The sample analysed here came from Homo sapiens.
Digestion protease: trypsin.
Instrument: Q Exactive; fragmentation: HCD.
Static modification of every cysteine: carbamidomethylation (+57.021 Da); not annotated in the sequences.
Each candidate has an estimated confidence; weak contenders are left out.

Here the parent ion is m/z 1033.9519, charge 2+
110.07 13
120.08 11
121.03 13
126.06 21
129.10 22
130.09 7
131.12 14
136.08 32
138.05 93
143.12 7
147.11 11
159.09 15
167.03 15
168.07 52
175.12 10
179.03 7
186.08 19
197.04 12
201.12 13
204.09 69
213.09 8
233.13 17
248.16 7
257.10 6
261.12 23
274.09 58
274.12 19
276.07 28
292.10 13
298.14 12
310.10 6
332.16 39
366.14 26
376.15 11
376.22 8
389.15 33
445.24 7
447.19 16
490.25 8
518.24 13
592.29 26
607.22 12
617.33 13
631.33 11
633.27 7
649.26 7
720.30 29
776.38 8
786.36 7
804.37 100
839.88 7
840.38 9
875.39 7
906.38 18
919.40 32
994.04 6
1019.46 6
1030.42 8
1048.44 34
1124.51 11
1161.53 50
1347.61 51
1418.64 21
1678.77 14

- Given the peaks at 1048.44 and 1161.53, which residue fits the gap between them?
  Here the gap is 113.09, a match for leucine or isoleucine (L/I) with its residue mass of 113.08.

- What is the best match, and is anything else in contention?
  1. ICDPYAWLEDPDSEQTK (0.99)

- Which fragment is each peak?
  y1-H2O = 129.10 | y1-NH3 = 130.09 | Y immonium = 136.08 | y1 = 147.11 | W immonium = 159.09 | internal DP = 213.09 | internal PY-CO = 233.13 | y2 = 248.16 | internal PY = 261.12 | b2 = 274.12 | internal CD = 276.07 | internal PYA = 332.16 | internal DPY = 376.15 | y3 = 376.22 | b3 = 389.15 | internal DPYA = 447.19 | internal PYAW = 518.24 | y5 = 592.29 | b5 = 649.26 | b6 = 720.30 | y7-H2O = 786.36 | y7 = 804.37 | y14++ = 839.88 | y14++ M+1 = 840.38 | b7 = 906.38 | y8 = 919.40 | b8 = 1019.46 | y9-H2O = 1030.42 | y9 = 1048.44 | y10 = 1161.53 | y11 = 1347.61 | y12 = 1418.64 | y14 = 1678.77

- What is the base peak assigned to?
  Identity of m/z 804.37: y7 - the last 7 residues (PDSEQTK), charge 1+.

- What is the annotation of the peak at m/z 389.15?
  Ion b3 is the peak at m/z 389.15: the first 3 residues (ICD), charge 1+.

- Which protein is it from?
  Prolyl endopeptidase (PREP, P48147), residues 24 to 40.

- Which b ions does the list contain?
  b2, b3, b5, b6, b7 and b8.